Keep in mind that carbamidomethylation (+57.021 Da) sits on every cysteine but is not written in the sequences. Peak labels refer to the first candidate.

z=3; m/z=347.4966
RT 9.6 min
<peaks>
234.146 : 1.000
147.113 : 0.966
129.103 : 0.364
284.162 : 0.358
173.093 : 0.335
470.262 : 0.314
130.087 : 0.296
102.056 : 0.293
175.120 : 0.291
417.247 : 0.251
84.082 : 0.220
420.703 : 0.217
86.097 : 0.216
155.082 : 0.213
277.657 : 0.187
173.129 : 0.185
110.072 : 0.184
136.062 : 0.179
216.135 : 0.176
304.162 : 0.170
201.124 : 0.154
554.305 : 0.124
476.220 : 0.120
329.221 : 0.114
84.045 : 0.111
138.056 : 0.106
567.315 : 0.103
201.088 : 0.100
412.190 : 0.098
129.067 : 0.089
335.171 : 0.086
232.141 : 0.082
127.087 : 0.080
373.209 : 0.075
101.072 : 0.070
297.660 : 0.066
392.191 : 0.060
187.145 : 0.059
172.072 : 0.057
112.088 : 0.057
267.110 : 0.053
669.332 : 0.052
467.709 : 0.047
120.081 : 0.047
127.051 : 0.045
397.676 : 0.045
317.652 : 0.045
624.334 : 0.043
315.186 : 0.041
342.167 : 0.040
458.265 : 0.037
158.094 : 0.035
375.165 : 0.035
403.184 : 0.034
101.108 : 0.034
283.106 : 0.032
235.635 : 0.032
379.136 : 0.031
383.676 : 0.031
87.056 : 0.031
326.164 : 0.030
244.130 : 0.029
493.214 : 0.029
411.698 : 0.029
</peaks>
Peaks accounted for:
m/z 175.120: y1 +R
m/z 304.162: y2 +E
m/z 417.247: y3 +I
m/z 554.305: y4 +H
m/z 277.657: y4 2+
m/z 669.332: y5 +D
m/z 335.171: y5 2+
m/z 392.191: y6 2+ +N
m/z 420.703: y7 2+ +G
m/z 201.088: b2 +AE
m/z 158.094: y1-NH3
m/z 326.164: y5-H2O 2+
m/z 383.676: y6-NH3 2+
m/z 411.698: y7-H2O 2+
m/z 412.190: y7-NH3 2+
m/z 476.220: y8-H2O 2+
m/z 173.093: a2
m/z 84.045: imm. E-H2O
m/z 86.097: imm. L/I
m/z 87.056: imm. N
m/z 102.056: imm. E
m/z 110.072: imm. H
m/z 112.088: imm. R-NH3
Peptide matches:
1. AEGNDHIER (prob. 99%)
Molecular formula: C41H65N15O17
Mass error: -0.3 ppm
Measured neutral mass: 1039.468 Da
Apparently also in the isolation window: AGPPPEK, 2+, precursor 348.19. Ions: b2 129.067, y1 147.113, y3 373.209, y4 470.262, y5 567.315, y6 624.334

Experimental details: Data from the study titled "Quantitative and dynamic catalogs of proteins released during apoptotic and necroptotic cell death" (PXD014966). The sample material stems from Homo sapiens. Experimental condition: time: 7 h; method: label-free. Protease used: trypsin. Frag. method: HCD.